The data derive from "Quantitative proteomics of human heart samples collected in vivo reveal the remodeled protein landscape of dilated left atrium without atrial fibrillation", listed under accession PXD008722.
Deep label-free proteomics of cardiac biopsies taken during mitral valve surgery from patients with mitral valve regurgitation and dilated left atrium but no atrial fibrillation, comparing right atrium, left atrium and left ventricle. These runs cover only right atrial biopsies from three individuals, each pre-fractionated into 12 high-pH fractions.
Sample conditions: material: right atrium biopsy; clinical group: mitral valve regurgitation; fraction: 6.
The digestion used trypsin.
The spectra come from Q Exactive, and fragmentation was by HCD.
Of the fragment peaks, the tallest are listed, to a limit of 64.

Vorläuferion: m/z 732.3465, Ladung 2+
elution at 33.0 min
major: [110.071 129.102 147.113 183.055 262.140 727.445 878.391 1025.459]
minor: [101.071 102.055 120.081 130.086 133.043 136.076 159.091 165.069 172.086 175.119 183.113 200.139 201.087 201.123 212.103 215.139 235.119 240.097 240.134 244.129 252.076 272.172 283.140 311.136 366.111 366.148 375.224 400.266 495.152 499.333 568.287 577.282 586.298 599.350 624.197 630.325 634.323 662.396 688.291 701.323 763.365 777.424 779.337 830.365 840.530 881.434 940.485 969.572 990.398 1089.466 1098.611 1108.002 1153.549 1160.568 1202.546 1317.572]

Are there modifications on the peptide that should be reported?
Reportable modification: yes; cyclisation to pyroglutamate on the N-terminus and carbamidomethylation on C8.

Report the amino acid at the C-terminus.
Lysine, symbol K.

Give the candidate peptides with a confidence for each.
[Gln->pyro-Glu]-QQAKFDEC[Carbamidomethyl]VLDK, very high

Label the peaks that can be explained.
[(101.071, "immonium Q"), (102.055, "immonium E"), (120.081, "immonium F"), (129.102, "y1-H2O"), (130.086, "y1-NH3"), (133.043, "immonium C(cam)"), (147.113, "y1"), (212.103, "a2"), (240.097, "b2"), (244.129, "y2-H2O"), (262.140, "y2"), (283.140, "a3"), (311.136, "b3"), (375.224, "y3"), (568.287, "b5-H2O"), (577.282, "y9²⁺"), (586.298, "b5"), (634.323, "y5"), (701.323, "b6"), (763.365, "y6"), (830.365, "b7"), (878.391, "y7"), (990.398, "b8"), (1025.459, "y8"), (1089.466, "b9"), (1153.549, "y9"), (1202.546, "b10"), (1317.572, "b11")]